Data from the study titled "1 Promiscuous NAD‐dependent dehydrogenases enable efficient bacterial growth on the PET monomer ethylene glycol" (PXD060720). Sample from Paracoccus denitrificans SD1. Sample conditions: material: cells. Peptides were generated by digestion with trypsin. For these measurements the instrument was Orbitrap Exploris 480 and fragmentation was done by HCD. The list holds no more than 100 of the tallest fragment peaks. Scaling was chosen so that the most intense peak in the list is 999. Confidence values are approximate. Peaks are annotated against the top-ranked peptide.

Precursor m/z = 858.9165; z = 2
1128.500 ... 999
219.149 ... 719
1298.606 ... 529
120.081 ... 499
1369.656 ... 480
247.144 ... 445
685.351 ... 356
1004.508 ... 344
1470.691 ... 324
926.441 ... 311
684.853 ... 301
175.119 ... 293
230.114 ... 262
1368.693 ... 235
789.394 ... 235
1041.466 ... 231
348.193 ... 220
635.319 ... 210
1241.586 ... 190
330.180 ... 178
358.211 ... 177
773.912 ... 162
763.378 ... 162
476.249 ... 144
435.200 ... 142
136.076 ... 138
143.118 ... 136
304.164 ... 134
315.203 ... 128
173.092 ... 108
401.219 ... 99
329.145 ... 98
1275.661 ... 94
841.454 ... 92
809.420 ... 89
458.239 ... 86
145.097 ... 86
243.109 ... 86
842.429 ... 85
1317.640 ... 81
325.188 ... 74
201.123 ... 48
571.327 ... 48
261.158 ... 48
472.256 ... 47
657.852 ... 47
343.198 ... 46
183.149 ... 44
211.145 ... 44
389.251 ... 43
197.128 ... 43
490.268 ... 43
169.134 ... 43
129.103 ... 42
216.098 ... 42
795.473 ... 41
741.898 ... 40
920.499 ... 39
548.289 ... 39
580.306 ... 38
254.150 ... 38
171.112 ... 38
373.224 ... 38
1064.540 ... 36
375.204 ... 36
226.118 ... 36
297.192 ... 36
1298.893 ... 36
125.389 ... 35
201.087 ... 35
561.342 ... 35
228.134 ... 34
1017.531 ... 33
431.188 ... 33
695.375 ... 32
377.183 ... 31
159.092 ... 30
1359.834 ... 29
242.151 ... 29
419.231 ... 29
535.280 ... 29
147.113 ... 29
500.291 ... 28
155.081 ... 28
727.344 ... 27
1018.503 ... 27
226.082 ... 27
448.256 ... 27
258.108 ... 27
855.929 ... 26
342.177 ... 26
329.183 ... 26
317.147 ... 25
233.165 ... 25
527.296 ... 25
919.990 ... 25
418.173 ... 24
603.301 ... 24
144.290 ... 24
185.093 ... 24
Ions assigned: {"y1 +R": 175.119, "y2 +E": 304.164, "y3 +M": 435.200, "y4 +I": 548.289, "y5 +S": 635.319, "y6 +Q": 763.378, "y7 +Y": 926.441, "y8 +D": 1041.466, "y9 +S": 1128.500, "y10 +I": 1241.586, "y11 +G": 1298.606, "y12 +A": 1369.656, "y13 +T": 1470.691, "b2 +FV": 247.144, "b3 +T": 348.193, "b4 +A": 419.231, "b5 +G": 476.249, "y3-NH3": 418.173, "y13-NH3 2+": 727.344, "b3-H2O": 330.180, "b4-H2O": 401.219, "b5-H2O": 458.239, "b6-H2O": 571.327, "a2": 219.149, "a5": 448.256, "GI-CO internal": 143.118, "TA-CO internal": 145.097, "TA-H2O internal": 155.081, "GI internal": 171.112, "TA internal": 173.092, "VT internal": 201.123, "QS internal": 216.098, "TAG internal": 230.114, "AGI internal": 242.151, "QSI internal": 329.183, "TAGI internal": 343.198, "imm F": 120.081, "imm Y": 136.076}
Rank 1: FVTAGISDYQSIMER, probability 99%
PTMs: none
Molecular formula: C75H117N19O25S
Precursor mass error: -0.2 ppm
Explained intensity: 64%
Cleavages seen: 13 of 14
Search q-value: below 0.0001
Organism: Paracoccus denitrificans
Order taken from the database: F1-V2